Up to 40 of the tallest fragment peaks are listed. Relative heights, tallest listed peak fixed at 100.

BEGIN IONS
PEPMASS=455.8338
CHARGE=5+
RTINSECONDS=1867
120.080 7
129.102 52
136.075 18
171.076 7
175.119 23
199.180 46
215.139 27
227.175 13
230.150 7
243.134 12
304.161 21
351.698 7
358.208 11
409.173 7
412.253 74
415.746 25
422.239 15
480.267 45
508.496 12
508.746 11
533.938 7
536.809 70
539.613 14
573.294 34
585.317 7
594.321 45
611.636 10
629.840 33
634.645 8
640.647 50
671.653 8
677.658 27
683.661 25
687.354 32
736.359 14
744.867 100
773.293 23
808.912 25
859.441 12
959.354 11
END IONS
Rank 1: LLESDTKDDADLEKIREER
Match confidence: near certain
Modified residues: none
Monoisotopic mass: 2274.1339 Da
Mass error: -0.6 ppm
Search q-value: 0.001
Neutral mass: 2274.133 Da
Residues the ladder does not order: I15-E17
Identified fragments: 175.12 y1; 199.18 a2; 215.14 int(LE-CO); 227.18 b2; 230.15 int(TK); 243.13 int(LE); 304.16 y2; 351.70 y5++; 358.21 y8+++; 415.75 y6++; 480.27 y7++; 536.81 y8++; 539.61 y13+++; 573.29 y14+++; 585.32 y9-H2O++; 594.32 y9++; 611.64 y15+++; 629.84 y10++; 640.65 y16+++; 683.66 y17+++; 687.35 y11++; 736.36 y12-NH3++; 744.87 y12++; 808.91 y13++; 859.44 y14++

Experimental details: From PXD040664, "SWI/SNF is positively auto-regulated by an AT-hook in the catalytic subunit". Organism: Saccharomyces cerevisiae. Sample conditions: material: purified SWI/SNF complex bound to nucleosomes; treatment: BS3 crosslinking; dose: 115 uM BS3; time: 2 h crosslinking. The sample was digested using trypsin. Fragmentation was carried out by HCD, with LTQ Orbitrap Elite as the instrument.